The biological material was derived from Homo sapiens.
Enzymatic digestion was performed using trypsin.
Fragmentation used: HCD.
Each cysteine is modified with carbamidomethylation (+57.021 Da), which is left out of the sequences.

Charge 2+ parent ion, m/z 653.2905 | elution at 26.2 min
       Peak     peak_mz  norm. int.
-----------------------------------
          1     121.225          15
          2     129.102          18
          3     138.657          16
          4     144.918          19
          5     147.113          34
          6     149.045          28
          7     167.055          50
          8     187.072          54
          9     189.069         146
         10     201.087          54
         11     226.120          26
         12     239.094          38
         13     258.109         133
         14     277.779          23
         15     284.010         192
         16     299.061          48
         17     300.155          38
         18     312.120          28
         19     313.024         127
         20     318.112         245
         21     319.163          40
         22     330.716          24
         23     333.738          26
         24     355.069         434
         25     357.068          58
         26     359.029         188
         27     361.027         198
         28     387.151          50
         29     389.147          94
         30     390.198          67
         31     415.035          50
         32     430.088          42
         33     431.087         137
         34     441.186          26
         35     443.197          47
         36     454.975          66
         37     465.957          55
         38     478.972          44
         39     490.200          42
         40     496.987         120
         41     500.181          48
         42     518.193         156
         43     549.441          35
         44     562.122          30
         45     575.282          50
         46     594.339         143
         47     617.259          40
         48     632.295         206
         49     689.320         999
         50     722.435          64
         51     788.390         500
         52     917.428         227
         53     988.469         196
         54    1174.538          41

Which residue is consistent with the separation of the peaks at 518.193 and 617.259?
The spacing comes out at 99.066. That corresponds to valine (V), residue mass 99.068.

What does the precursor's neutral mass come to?
The value is 1304.566 Da, the product of (m/z − 1.00728) and 2.

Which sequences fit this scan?
MGEAEVGGGGAAGDK
Certainty: confident

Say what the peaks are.
129.102: y1-18, 147.113: y1, 187.072: int. GE, 189.069: b2, 201.087: int. EA, 258.109: int. GEA, 300.155: int. AEV, 318.112: b3, 319.163: y3, 387.151: int. GEAE, 389.147: b4, 390.198: y4, 490.200: a5, 500.181: b5-18, 518.193: b5, 575.282: y7, 617.259: b6, 632.295: y8, 689.320: y9, 788.390: y10, 917.428: y11, 988.469: y12, 1174.538: y14